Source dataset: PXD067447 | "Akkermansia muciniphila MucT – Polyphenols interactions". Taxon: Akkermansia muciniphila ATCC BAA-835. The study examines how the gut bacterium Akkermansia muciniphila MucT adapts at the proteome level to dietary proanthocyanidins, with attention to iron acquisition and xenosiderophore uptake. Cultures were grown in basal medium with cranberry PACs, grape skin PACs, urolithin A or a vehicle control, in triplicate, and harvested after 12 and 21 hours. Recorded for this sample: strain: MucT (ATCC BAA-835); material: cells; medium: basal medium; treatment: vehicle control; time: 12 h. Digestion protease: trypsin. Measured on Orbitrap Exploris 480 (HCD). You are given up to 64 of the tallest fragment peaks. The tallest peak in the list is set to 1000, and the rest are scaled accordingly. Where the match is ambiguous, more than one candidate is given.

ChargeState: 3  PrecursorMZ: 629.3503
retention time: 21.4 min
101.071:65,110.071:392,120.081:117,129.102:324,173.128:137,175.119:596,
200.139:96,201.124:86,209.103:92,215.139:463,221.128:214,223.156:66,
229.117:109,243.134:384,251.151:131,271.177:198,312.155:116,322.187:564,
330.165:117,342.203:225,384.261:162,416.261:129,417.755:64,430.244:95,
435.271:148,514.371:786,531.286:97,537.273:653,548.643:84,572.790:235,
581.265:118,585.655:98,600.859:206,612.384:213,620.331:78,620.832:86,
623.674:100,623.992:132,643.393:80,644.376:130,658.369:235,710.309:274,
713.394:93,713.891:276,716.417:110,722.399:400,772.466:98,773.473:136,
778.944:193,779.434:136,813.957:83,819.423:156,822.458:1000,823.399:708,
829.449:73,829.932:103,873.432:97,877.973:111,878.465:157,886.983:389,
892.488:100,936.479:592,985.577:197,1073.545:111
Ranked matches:
- IESIQDSKGGVKLDLQR, probability 0.99
Modified residues: none | Elemental formula: C80H140N24O28 | Calculated monoisotopic mass: 1885.0269 Da | Error: +1.2 ppm | Share of listed intensity explained: 42% | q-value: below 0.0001 | Protein: HNH Cas9-type domain-containing protein (Amuc_2010, B2UP49) | Protein positions: 1044-1060 | Species: Akkermansia muciniphila | Neutral mass: 1885.029 Da | Order not shown by the fragments: S7-K8, G9-V11, L15-Q16
Assignments: y15 2+ at 822.46, y1 at 175.12, a2 at 215.14, y13 2+ at 722.40, y16 2+ at 886.98, b2 at 243.13, y13-NH3 2+ at 713.89, y12 2+ at 658.37, internal-LDL at 342.20, y11 2+ at 600.86, y9 at 985.58, y14 2+ at 778.94, y16-NH3 2+ at 878.47, y5 at 644.38, y3 at 416.26, b3 at 330.17, b3-H2O at 312.16, y16-H2O 2+ at 877.97, prec-NH3 3+ at 623.67, y6 at 772.47, y4 at 531.29, y13-H2O 2+ at 713.39, y15 3+ at 548.64, Q immonium at 101.07
Apparently also in the isolation window: IAHLLEQYDR, charge 2, m/z 629.33; its peaks: b3 at 322.19, b4 at 435.27, y4 at 581.27, y5 at 710.31, y6 at 823.40, y7 at 936.48